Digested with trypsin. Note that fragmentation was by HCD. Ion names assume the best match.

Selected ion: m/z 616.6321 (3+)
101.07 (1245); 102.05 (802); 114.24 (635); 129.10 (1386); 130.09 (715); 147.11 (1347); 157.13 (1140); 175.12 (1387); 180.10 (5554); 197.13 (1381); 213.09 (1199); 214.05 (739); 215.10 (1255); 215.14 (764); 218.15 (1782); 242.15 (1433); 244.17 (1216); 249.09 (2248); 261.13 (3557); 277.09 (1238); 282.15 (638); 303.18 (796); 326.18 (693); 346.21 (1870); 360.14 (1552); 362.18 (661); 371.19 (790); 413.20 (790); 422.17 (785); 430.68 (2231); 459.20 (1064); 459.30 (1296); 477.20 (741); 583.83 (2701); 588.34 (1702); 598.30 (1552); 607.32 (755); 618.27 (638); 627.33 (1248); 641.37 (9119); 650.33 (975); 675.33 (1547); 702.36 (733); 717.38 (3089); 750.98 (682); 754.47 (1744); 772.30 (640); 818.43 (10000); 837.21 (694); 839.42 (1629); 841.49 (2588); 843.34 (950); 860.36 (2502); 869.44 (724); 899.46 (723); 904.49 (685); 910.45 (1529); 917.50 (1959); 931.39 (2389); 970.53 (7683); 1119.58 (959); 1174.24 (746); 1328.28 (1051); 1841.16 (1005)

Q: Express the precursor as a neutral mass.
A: Neutral mass = 3 × (m/z − 1.00728) = 1846.874 Da.

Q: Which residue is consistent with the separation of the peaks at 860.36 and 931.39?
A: gap=71.03; residue=alanine (A); residue mass=71.04

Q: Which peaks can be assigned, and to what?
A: a2 = 101.07, Imm-E = 102.05, y1-H2O = 129.10, y1-NH3 = 130.09, y1 = 147.11, y2 = 218.15, b3 = 242.15, y3 = 346.21, TEE internal = 360.14, ELQ internal = 371.19, y4 = 459.30, y5 = 588.34, b6 = 598.30, y6 = 717.38, y7 = 818.43, b8-NH3 = 843.34, b8 = 860.36, y8 = 917.50, b9 = 931.39, y9-H2O = 970.53

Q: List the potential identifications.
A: AGINQNM(ox)DAVTEELQAK (0.99)

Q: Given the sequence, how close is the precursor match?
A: Calculated m/z 616.6316 implies an error of +0.7 ppm.

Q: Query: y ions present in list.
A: y1, y2, y3, y4, y5, y6, y7 and y8.

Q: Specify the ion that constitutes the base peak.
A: What appears at m/z 818.43 is y7, namely the last 7 residues (TEELQAK), charge 1+.